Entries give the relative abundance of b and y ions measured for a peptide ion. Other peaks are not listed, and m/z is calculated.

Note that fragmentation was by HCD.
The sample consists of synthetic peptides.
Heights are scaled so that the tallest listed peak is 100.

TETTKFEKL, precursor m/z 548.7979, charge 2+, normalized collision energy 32
132.102(11) <y1>
231.098(97) <b2>
260.197(25) <y2>
332.145(11) <b3>
332.705(1) <y5++>
383.229(4) <y6++>
389.239(7) <y3>
433.753(25) <y7++>
483.251(7) <b8++>
498.274(11) <y8++>
536.308(25) <y4>
561.288(6) <b5>
664.403(20) <y5>
708.356(10) <b6>
765.451(28) <y6>
837.399(20) <b7>
866.498(100) <y7>
965.494(4) <b8>
995.541(10) <y8>

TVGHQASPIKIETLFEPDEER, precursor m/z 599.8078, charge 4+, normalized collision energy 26
175.119(6) <y1>
201.123(9) <b2>
304.162(6) <y2>
323.146(68) <y5++>
341.169(2) <b7++>
433.204(9) <y3>
454.917(1) <b13+++>
461.201(2) <y7++>
523.262(3) <b5>
548.231(10) <y4>
566.827(2) <b11++>
568.267(2) <y9++>
572.633(1) <y14+++>
594.299(7) <b6>
631.349(5) <b12++>
645.284(100) <y5>
655.342(2) <b18+++>
681.331(14) <b7>
681.872(20) <b13++>
732.703(3) <y19+++>
738.414(50) <b14++>
774.326(12) <y6>
811.949(18) <b15++>
858.446(2) <y14++>
876.470(10) <b16++>
891.468(13) <b9>
921.395(6) <y7>

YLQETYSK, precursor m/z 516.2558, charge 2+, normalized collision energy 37
147.113(28) <y1>
234.145(100) <y2>
277.155(22) <b2>
378.182(2) <y6++>
397.208(62) <y3>
405.213(5) <b3>
434.724(2) <y7++>
498.256(68) <y4>
627.298(47) <y5>
635.304(2) <b5>
755.357(65) <y6>
868.441(31) <y7>

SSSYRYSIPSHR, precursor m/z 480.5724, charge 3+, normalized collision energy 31
175.071(8) <b2>
175.119(13) <y1>
248.635(38) <y4++>
312.178(4) <y2>
372.669(1) <b6++>
399.210(17) <y3>
416.185(3) <b7++>
496.263(100) <y4>
508.275(2) <y8++>
581.268(4) <b5>
589.807(7) <y9++>
609.347(2) <y5>
633.323(45) <y10++>
676.839(15) <y11++>
696.379(1) <y6>
744.331(4) <b6>
831.363(26) <b7>
944.447(9) <b8>

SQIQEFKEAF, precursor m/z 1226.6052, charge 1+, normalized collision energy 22
216.098(3) <b2>
329.182(3) <b3>
457.241(5) <b4>
494.261(20) <y4>
586.283(21) <b5>
641.329(20) <y5>
733.352(32) <b6>
770.372(10) <y6>
861.446(16) <b7>
898.430(10) <y7>
990.489(88) <b8>
1011.515(6) <y8>
1061.526(100) <b9>

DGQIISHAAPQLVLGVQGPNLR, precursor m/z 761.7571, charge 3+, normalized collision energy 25
175.119(4) <y1>
301.114(4) <b3>
342.693(4) <y6++>
392.227(2) <y7++>
414.198(3) <b4>
477.280(14) <y9++>
495.754(1) <b10++>
499.299(21) <y4>
526.814(3) <y10++>
527.282(1) <b5>
556.320(64) <y5>
559.783(36) <b11++>
616.325(87) <b12++>
665.859(62) <b13++>
684.379(42) <y6>
695.912(10) <y13++>
722.401(16) <b14++>
750.912(29) <b15++>
783.447(21) <y7>
800.446(8) <b16++>
822.410(5) <b8>
835.478(8) <y16++>
840.469(100) <y8>
878.995(4) <y17++>
892.986(9) <b18++>
893.448(69) <b9>
953.553(53) <y9>
1052.621(11) <y10>
1118.559(18) <b11>
1165.705(3) <y11>
1231.643(16) <b12>
1330.711(15) <b13>
1443.795(4) <b14>
1500.817(2) <b15>

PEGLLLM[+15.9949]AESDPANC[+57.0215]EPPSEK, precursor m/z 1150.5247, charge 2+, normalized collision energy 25
147.113(2) <y1>
276.155(3) <y2>
284.124(3) <b3>
397.208(15) <b4>
460.240(9) <y4>
510.292(16) <b5>
557.293(100) <y5>
623.376(17) <b6>
686.336(7) <y6>
770.412(13) <b7>
841.449(9) <b8>
846.366(10) <y7>
952.424(3) <y17++>
960.409(3) <y8>
970.491(16) <b9>
1037.477(11) <y19++>
1057.523(9) <b10>
1128.499(83) <y10>
1172.550(60) <b11>
1243.526(12) <y11>
1330.558(22) <y12>
1340.640(3) <b13>
1454.683(8) <b14>
1459.601(14) <y13>
1530.638(23) <y14>
1614.714(3) <b15>
1677.673(17) <y15>
1743.756(40) <b16>
1790.757(9) <y16>
1903.841(3) <y17>

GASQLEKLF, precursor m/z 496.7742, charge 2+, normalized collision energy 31
129.066(45) <b2>
166.086(100) <y1>
216.098(75) <b3>
279.170(23) <y2>
344.156(9) <b4>
407.265(30) <y3>
457.241(12) <b5>
536.308(39) <y4>
586.283(12) <b6>
649.392(72) <y5>
714.378(9) <b7>
777.451(9) <y6>
827.462(33) <b8>
864.483(18) <y7>

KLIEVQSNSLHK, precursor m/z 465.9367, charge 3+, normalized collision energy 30
147.113(47) <y1>
242.186(10) <b2>
242.648(3) <y4++>
284.172(43) <y2>
292.194(3) <b5++>
299.669(6) <y5++>
343.185(11) <y6++>
355.270(21) <b3>
356.224(17) <b6++>
397.256(10) <y3>
407.214(10) <y7++>
456.749(11) <y8++>
484.313(71) <b4>
521.270(10) <y9++>
577.812(17) <y10++>
583.381(67) <b5>
598.331(33) <y5>
625.349(3) <b11++>
634.354(11) <y11++>
685.363(100) <y6>
711.440(10) <b6>
813.421(21) <y7>
912.515(11) <b8>
1041.532(8) <y9>

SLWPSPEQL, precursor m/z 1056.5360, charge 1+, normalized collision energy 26
260.160(4) <y2>
387.203(5) <b3>
484.255(3) <b4>
486.256(48) <y4>
571.287(2) <b5>
573.288(3) <y5>
670.341(100) <y6>
797.383(2) <b7>
856.420(31) <y7>
925.441(6) <b8>

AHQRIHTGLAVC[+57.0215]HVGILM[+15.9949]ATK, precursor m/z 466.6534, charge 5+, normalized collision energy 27
147.113(13) <y1>
209.103(10) <b2>
233.620(2) <y4++>
248.160(14) <y2>
290.162(9) <y5++>
319.198(32) <y3>
372.207(10) <b6++>
415.555(2) <y11+++>
422.730(5) <b7++>
448.903(1) <b12+++>
451.241(26) <b8++>
493.279(5) <y9++>
494.590(26) <b13+++>
507.783(28) <b9++>
527.612(15) <b14+++>
543.302(31) <b10++>
546.620(100) <b15+++>
573.294(14) <y10++>
579.317(18) <y5>
584.314(61) <b16+++>
592.836(9) <b11++>
606.347(2) <b5>
612.999(7) <y17+++>
622.009(16) <b17+++>
622.828(11) <y11++>
658.347(11) <y12++>
672.851(15) <b12++>
741.381(9) <b13++>
743.406(4) <b6>
749.423(13) <y7>
819.426(8) <b15++>
848.491(5) <y8>
875.968(5) <b16++>

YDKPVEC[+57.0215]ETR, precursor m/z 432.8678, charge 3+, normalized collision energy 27
175.119(17) <y1>
276.167(36) <y2>
279.098(11) <b2>
283.124(15) <y4++>
366.682(7) <b6++>
405.209(43) <y3>
407.193(6) <b3>
445.705(77) <y7++>
446.697(3) <b7++>
504.245(2) <b4>
509.753(68) <y8++>
565.240(89) <y4>
567.266(85) <y9++>
603.314(13) <b5>
694.282(40) <y5>
732.356(9) <b6>
793.351(8) <y6>
890.404(100) <y7>
892.387(10) <b7>

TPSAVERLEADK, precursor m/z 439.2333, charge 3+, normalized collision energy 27
147.113(9) <y1>
199.108(12) <b2>
262.140(3) <y2>
333.177(5) <y3>
430.727(4) <y7++>
480.261(13) <y8++>
515.780(23) <y9++>
559.296(100) <y10++>
585.288(4) <b6>
607.822(43) <y11++>
860.447(1) <y7>